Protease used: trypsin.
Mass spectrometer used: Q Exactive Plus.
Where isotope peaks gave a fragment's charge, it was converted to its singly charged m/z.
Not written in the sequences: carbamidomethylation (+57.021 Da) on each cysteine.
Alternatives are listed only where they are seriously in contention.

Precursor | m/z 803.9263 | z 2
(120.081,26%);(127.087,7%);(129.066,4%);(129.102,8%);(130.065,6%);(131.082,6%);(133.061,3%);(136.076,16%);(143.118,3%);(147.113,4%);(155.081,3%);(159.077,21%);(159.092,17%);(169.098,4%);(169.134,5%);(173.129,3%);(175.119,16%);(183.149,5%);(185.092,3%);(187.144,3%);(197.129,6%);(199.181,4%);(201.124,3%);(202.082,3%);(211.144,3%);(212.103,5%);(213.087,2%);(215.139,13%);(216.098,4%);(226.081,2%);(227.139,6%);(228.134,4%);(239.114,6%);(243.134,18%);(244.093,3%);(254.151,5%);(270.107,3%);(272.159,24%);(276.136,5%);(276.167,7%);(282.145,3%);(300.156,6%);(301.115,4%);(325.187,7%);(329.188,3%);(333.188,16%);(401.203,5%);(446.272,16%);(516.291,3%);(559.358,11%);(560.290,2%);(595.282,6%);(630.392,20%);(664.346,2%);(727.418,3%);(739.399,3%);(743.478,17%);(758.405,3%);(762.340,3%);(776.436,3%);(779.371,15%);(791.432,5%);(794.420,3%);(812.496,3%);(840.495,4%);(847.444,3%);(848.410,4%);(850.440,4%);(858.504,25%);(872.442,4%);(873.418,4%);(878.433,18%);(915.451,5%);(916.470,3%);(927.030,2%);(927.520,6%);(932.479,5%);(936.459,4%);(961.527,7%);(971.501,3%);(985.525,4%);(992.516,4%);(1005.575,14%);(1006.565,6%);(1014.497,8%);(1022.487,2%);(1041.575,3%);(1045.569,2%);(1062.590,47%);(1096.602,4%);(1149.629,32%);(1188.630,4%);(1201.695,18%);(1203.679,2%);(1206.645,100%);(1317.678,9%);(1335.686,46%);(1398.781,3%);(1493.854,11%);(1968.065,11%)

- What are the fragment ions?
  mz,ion
175.119,y1 +R
276.167,y2 +T
333.188,y3 +G
446.272,y4 +L
559.358,y5 +L
630.392,y6 +A
743.478,y7 +L
858.504,y8 +D
1005.575,y9 +F
1062.590,y10 +G
1149.629,y11 +S
1206.645,y12 +G
1335.686,y13 +E
159.077,b2 +SA
272.159,b3 +L
401.203,b4 +E
840.495,y8-H2O
1045.569,y10-NH3
1188.630,y12-H2O
1317.678,y13-H2O
254.151,b3-H2O
131.082,a2
202.082,GSG internal
215.139,LE-CO internal
243.134,LE internal
282.145,LEG-H2O internal
300.156,LEG internal
120.081,F immonium

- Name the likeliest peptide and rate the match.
  SALEGSGFDLALLGTR
Est. probability: 99%

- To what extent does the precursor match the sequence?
  Expected m/z 803.9254; deviation +1.1 ppm.

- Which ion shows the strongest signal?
  For m/z 1206.645, the assignment is y12: the last 12 residues (GSGFDLALLGTR), charge 1+.

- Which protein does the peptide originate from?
  Probable chorismate pyruvate-lyase (ubiC, Q9HTK1), residues 94 to 109.

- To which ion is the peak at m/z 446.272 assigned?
  m/z 446.272 represents y4, namely the last 4 residues (LGTR), charge 1+.